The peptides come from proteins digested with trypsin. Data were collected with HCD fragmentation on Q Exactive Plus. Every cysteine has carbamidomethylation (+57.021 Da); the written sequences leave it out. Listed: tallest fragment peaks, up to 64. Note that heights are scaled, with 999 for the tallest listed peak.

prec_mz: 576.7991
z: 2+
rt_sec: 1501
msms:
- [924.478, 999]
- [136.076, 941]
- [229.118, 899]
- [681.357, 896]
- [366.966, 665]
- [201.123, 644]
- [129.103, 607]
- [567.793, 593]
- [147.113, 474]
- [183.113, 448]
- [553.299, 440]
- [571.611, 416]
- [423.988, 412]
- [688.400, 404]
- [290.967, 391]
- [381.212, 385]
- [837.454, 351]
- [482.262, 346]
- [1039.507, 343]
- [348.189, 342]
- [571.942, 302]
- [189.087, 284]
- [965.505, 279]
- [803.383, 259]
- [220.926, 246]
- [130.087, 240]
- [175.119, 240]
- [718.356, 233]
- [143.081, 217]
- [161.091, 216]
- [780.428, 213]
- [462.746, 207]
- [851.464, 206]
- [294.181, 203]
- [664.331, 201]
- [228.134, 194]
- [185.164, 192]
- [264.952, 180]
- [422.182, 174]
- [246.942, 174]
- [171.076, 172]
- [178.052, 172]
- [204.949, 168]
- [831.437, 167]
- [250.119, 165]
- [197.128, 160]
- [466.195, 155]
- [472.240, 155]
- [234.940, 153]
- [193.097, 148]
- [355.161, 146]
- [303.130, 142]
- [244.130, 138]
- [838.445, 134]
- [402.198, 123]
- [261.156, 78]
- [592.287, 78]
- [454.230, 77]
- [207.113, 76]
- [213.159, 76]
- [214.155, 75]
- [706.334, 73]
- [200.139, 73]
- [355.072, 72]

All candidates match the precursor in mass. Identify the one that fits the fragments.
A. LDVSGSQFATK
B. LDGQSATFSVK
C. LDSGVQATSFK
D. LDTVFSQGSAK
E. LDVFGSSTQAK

LDSGVQATSFK, choice C. Compare the matched b and y ions: 7 for A, 5 for B, 13 for C, 5 for D and 6 for E.

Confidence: very high
Fragment annotation: 129.103 y1-H2O | 130.087 y1-NH3 | 147.113 y1 | 200.139 int(VQ-CO) | 201.123 a2 | 228.134 int(VQ) | 229.118 b2 | 244.130 int(SGV) | 294.181 y2 | 355.161 b4-H2O | 381.212 y3 | 454.230 b5-H2O | 462.746 y9 2+ | 472.240 b5 | 482.262 y4 | 553.299 y5 | 567.793 p-H2O 2+ | 664.331 y6-NH3 | 681.357 y6 | 780.428 y7 | 837.454 y8 | 924.478 y9 | 1039.507 y10
Likely interfering peptide: STNYINISNK (2+, m/z 577.30): 189.087 b2 | 261.156 y2 | 303.130 b3 | 348.189 y3 | 466.195 b4 | 688.400 y6 | 851.464 y7 | 965.505 y8